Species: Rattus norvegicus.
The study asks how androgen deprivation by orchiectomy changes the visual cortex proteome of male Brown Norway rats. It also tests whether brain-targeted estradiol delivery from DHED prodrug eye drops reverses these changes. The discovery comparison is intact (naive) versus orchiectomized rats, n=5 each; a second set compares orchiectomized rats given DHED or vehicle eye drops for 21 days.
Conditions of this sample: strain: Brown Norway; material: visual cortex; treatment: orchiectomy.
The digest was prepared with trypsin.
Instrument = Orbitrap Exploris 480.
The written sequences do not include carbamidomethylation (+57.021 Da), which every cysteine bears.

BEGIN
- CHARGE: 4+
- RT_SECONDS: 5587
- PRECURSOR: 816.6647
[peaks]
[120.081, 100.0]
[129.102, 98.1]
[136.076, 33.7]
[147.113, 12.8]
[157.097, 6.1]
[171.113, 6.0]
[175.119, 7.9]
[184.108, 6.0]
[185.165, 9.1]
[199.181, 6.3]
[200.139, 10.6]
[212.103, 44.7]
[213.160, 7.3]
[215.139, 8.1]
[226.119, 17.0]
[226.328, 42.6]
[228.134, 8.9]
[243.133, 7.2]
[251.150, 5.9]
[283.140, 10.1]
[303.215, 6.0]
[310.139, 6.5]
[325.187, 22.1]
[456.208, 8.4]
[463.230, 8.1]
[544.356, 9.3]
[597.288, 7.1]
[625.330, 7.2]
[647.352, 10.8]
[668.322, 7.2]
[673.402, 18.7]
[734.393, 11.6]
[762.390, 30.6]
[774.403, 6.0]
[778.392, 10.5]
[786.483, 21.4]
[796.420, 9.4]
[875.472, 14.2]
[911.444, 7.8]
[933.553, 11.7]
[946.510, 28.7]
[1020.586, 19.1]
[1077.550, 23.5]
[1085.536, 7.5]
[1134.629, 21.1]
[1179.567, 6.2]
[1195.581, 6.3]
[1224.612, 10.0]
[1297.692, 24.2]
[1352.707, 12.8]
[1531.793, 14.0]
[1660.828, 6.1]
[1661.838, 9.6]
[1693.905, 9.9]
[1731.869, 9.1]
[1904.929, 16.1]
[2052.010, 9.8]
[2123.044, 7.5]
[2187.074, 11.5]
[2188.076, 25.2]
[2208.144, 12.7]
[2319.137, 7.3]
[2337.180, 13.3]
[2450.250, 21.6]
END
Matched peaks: y1 147.11, y2 303.22, y4 544.36, y5 673.40, y6 786.48, y7 933.55, y8 1020.59, y9 1134.63, y10 1297.69, y12 1531.79, y13 1660.83, y14 1731.87, y18 2187.07, b6 625.33, b7 762.39, b8 875.47, b9 946.51, b10 1077.55, y1-H2O 129.10, y3-NH3++ 200.14, y18-NH3++ 1085.54, b3-NH3 283.14, a7 734.39, internal LE-CO 215.14, internal LE 243.13, internal LH 251.15, internal PTEQ 456.21, internal PDLH 463.23, internal PDLHLA 647.35, F immonium 120.08, Y immonium 136.08, y13 M+1 1661.84, y18 M+1 2188.08
Best match: GNKPDLHLAMPTEQAESFYNSFLEQLRK
Match probability: 90%
Modifications: none
Precursor error: +6.6 ppm
Explained intensity: 63%
Backbone bonds with an ion: 17 of 27
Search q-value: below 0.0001
Order not shown by the fragments: G1-L6, P11-Q14, S17-F18, Q25-L26